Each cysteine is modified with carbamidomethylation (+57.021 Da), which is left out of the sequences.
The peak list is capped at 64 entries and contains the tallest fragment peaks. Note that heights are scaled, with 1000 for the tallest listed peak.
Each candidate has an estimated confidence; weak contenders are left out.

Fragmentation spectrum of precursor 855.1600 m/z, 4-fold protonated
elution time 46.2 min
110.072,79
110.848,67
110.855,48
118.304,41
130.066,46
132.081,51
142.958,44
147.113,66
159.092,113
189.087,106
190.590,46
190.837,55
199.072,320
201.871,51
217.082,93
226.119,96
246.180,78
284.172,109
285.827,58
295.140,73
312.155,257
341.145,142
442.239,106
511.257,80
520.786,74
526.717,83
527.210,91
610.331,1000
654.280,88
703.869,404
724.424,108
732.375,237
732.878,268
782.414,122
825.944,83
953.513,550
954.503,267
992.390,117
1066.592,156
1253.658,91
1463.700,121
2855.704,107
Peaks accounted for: 110.072 imm. H; 147.113 y1; 159.092 imm. W; 189.087 a2; 199.072 b2-H2O; 217.082 b2; 226.119 internal PQ; 284.172 y2; 312.155 b3-H2O; 341.145 internal PGGE; 442.239 y4; 610.331 y6; 703.869 y14²⁺; 732.375 y15²⁺; 732.878 y15²⁺ isotope; 953.513 y9; 1066.592 y10
Best match: DTLPQSESHQEESWLSVGPGGEITELPASAHK selected as M+1 (medium); or DTLPQ(deam)SESHQEESWLSVGPGGEITELPASAHK (very low); or DTLPQSESHQ(deam)EESWLSVGPGGEITELPASAHK (very low)
Protein match: Transcription termination factor 1 (TTF1, Q15361); Residues: 185-216

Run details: The sample was sourced from Homo sapiens. The peptides come from proteins digested with trypsin. Fragmentation was carried out by HCD.